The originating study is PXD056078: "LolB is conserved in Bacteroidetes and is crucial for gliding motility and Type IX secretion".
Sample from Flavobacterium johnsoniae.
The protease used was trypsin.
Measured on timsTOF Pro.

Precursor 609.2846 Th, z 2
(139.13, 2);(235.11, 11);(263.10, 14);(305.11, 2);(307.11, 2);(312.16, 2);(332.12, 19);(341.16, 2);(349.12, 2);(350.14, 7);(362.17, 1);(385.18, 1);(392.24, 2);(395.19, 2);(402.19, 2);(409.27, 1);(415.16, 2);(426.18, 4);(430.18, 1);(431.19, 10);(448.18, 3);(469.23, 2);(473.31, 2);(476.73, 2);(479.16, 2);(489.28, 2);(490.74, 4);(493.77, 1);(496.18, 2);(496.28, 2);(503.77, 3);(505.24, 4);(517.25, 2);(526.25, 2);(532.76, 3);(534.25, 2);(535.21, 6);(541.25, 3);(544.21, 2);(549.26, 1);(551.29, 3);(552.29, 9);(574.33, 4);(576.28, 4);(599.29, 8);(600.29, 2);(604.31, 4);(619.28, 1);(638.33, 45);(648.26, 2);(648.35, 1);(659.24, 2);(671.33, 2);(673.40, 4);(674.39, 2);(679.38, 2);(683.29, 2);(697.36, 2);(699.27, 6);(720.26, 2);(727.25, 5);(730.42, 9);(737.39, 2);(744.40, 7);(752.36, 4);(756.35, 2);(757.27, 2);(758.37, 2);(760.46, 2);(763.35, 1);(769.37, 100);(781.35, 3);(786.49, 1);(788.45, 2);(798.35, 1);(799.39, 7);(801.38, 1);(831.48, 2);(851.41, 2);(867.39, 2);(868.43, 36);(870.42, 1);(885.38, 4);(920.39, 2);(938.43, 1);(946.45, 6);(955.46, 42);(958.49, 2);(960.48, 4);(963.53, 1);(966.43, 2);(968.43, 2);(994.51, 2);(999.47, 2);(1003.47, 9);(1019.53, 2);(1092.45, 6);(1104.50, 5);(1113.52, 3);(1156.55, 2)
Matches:
* DFSVMSYNVR, 0.99
PTMs: none; Elemental formula: C53H80N14O17S; Precursor error: -0.0 ppm; Bonds covered: 5 of 9; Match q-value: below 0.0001; From protein: Metal-dependent hydrolase, endonuclease/exonuclease/phosphatase family (SAMN05444388_103191, A0A1M5KTS8); Observed mass: 1216.555 Da; Order not shown by the fragments: D1-F2, Y7-R10
Marked peaks:
551.29 y4
638.33 y5
769.37 y6
385.18 y6++
868.43 y7
955.46 y8
263.10 b2
350.14 b3
851.41 y7-NH3
938.43 y8-NH3
469.23 y8-H2O++
332.12 b3-H2O
431.19 b4-H2O
235.11 a2
600.29 parent-H2O++
Likely also present: ITGFEAGYGFR, 2+, precursor 609.30. Ions: y5 599.29, y8 946.45, y9 1003.47, y10 1104.50